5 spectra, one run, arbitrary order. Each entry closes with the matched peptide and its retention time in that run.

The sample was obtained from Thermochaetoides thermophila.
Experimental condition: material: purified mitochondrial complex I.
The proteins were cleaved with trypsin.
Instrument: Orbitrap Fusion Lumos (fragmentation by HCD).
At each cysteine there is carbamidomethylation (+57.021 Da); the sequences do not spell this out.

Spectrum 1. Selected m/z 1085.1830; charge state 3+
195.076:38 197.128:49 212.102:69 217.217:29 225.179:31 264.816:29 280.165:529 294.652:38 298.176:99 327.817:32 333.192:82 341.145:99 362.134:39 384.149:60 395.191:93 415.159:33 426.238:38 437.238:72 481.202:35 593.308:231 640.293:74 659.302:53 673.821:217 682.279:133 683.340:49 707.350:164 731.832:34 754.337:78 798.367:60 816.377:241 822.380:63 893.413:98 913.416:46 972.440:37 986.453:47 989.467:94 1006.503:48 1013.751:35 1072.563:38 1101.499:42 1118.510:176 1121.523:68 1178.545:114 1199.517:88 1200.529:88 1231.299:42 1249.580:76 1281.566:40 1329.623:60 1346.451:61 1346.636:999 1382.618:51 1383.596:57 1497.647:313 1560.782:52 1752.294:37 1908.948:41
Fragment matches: 333.19 is y(2), 593.31 is y(4), 707.35 is y(5), 822.38 is y(6), 893.41 is y(7), 1006.50 is y(8), 1121.52 is y(9), 1178.55 is y(10), 1249.58 is y(11), 1346.64 is y(12), 673.82 is y(12) 2+, 212.10 is b(2), 682.28 is b(7), 989.47 is b(10), 1118.51 is b(11), 1281.57 is b(12), 1382.62 is b(13), 1497.65 is b(14), 195.08 is b(2)-NH3, 972.44 is b(10)-NH3, 197.13 is int(PV), 280.17 is int(PVT-H2O), 298.18 is int(PVT), 341.15 is int(PAGD), 384.15 is int(PGDN), 437.24 is int(PPLE), 481.20 is int(PGDNP)
Candidates, best first:
1) NPSPGDNPPLEYTDPVTIPAGDIADNPYWK 0.99
Recorded at 49.3 min

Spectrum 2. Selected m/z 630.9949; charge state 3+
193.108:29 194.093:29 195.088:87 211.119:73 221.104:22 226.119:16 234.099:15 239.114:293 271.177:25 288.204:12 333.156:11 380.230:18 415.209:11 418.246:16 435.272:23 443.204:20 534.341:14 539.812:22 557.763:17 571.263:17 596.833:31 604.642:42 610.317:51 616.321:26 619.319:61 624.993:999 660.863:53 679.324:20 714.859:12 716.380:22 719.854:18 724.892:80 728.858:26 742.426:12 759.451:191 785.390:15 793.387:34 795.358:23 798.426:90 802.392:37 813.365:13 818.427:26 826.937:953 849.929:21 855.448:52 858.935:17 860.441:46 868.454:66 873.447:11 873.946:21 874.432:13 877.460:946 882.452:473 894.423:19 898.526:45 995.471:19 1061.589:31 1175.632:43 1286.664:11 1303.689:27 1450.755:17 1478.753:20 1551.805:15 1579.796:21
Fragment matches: 288.20 is y(2), 435.27 is y(3), 534.34 is y(4), 759.45 is y(6), 380.23 is y(6) 2+, 539.81 is y(8) 2+, 596.83 is y(9) 2+, 660.86 is y(10) 2+, 724.89 is y(11) 2+, 798.43 is y(12) 2+, 826.94 is y(13) 2+, 877.46 is y(14) 2+, 239.11 is b(2), 443.20 is b(4), 571.26 is b(5), 813.37 is b(7), 679.32 is b(11) 2+, 728.86 is b(12) 2+, 802.39 is b(13) 2+, 858.94 is b(14) 2+, 271.18 is y(2)-NH3, 418.25 is y(3)-NH3, 742.43 is y(6)-NH3, 898.53 is y(7)-NH3, 1061.59 is y(8)-NH3, 1175.63 is y(9)-NH3, 1303.69 is y(10)-NH3, 716.38 is y(11)-NH3 2+, 818.43 is y(13)-NH3 2+, 868.45 is y(14)-H2O 2+, 221.10 is b(2)-H2O, 795.36 is b(7)-H2O, 557.76 is b(9)-H2O 2+, 719.85 is b(12)-H2O 2+, 793.39 is b(13)-H2O 2+, 849.93 is b(14)-H2O 2+, 211.12 is a(2), 415.21 is a(4), 624.99 is p-H2O 3+, 226.12 is int(PQ), 333.16 is int(GFQ)
Candidates, best first:
1) HTGFQQNYRPQVFIR 0.99
Recorded at 31.9 min

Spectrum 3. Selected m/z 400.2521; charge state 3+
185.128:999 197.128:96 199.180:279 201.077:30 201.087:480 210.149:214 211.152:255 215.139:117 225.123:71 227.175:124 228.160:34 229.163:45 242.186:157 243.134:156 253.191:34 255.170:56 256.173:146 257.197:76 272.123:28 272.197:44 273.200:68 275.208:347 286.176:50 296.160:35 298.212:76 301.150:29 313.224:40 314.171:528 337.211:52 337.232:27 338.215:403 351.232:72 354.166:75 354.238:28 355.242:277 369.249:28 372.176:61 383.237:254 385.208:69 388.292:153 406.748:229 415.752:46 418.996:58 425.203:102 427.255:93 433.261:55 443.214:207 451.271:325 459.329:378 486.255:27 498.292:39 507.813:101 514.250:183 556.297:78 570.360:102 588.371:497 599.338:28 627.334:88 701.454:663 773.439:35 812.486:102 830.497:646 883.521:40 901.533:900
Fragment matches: 275.21 is y(2), 388.29 is y(3), 459.33 is y(4), 588.37 is y(5), 701.45 is y(6), 351.23 is y(6) 2+, 830.50 is y(7), 415.75 is y(7) 2+, 901.53 is y(8), 451.27 is y(8) 2+, 507.81 is y(9) 2+, 185.13 is b(2), 298.21 is b(3), 369.25 is b(4), 498.29 is b(5), 257.20 is y(2)-H2O, 570.36 is y(5)-H2O, 286.18 is y(5)-NH3 2+, 812.49 is y(7)-H2O, 406.75 is y(7)-H2O 2+, 883.52 is y(8)-H2O, 199.18 is int(LI-CO), 201.09 is int(AE), 215.14 is int(EI-CO), 225.12 is int(EI-H2O), 227.18 is int(LI), 242.19 is int(LK), 243.13 is int(EI), 296.16 is int(IAE-H2O), 313.22 is int(ALK), 314.17 is int(IAE), 354.17 is int(EIE-H2O), 372.18 is int(EIE), 427.26 is int(LIAE), 443.21 is int(AEIE)
Candidates, best first:
1) ALIAEIEALKK 0.99
Recorded at 37.9 min

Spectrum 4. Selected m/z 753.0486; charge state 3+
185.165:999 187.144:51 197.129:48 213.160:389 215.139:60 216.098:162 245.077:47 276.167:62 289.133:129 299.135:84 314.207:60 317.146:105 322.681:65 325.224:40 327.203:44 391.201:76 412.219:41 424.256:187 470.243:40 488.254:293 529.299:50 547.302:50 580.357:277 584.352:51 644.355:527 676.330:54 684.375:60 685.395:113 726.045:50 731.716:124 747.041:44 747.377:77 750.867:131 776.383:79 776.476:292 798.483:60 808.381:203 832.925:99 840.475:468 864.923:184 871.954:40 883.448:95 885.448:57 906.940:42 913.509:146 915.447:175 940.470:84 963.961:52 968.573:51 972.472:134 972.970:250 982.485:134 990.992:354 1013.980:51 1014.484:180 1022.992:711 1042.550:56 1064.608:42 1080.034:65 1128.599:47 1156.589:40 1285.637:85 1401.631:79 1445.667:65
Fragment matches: 547.30 is y(4), 644.36 is y(5), 322.68 is y(5) 2+, 840.48 is y(7), 968.57 is y(8), 1128.60 is y(9), 750.87 is y(12) 2+, 808.38 is y(13) 2+, 864.92 is y(14) 2+, 915.45 is y(15) 2+, 972.47 is y(16) 2+, 1022.99 is y(17) 2+, 213.16 is b(2), 314.21 is b(3), 529.30 is b(5), 580.36 is y(5)-CH4SO, 776.48 is y(7)-CH4SO, 1064.61 is y(9)-CH4SO, 776.38 is y(13)-CH4SO 2+, 832.93 is y(14)-CH4SO 2+, 883.45 is y(15)-CH4SO 2+, 906.94 is y(15)-NH3 2+, 940.47 is y(16)-CH4SO 2+, 963.96 is y(16)-NH3 2+, 990.99 is y(17)-CH4SO 2+, 1013.98 is y(17)-H2O 2+, 1014.48 is y(17)-NH3 2+, 982.49 is b(9)-H2O, 185.17 is a(2), 731.72 is p-CH4SO 3+, 747.04 is p-H2O 3+, 747.38 is p-NH3 3+, 187.14 is int(IT-CO), 197.13 is int(PV), 215.14 is int(IT), 216.10 is int(TN), 245.08 is int(DE), 289.13 is int(CK), 299.14 is int(TNT-H2O), 317.15 is int(TNT), 325.22 is int(KPV), 470.24 is int(PPM(+15.99)K), 972.97 is y(16) 2+ isotope
Candidates, best first:
1) VITNTLDENECKPVPPM(+15.99)KR 0.99
Recorded at 26.8 min

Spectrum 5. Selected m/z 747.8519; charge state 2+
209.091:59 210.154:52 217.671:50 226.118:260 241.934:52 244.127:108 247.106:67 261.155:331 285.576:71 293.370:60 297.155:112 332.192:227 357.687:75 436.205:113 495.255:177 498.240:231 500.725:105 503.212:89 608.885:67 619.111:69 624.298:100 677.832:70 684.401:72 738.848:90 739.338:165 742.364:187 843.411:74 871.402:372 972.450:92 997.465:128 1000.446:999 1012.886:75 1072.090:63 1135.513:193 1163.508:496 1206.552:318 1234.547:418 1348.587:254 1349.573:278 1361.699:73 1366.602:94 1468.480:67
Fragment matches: 261.16 is y(2), 332.19 is y(3), 495.26 is y(4), 624.30 is y(5), 997.47 is y(8), 498.24 is b(4), 742.36 is b(6), 871.40 is b(7), 436.21 is b(7) 2+, 1000.45 is b(8), 500.73 is b(8) 2+, 1163.51 is b(9), 1234.55 is b(10), 1348.59 is b(11), 244.13 is y(2)-NH3, 843.41 is a(7), 972.45 is a(8), 1135.51 is a(9), 1206.55 is a(10), 738.85 is p-H2O 2+, 739.34 is p-NH3 2+, 503.21 is int(PFEE)
Candidates, best first:
1) (+42.01)-ANRNPFEEYANK 0.99
Recorded at 34.5 min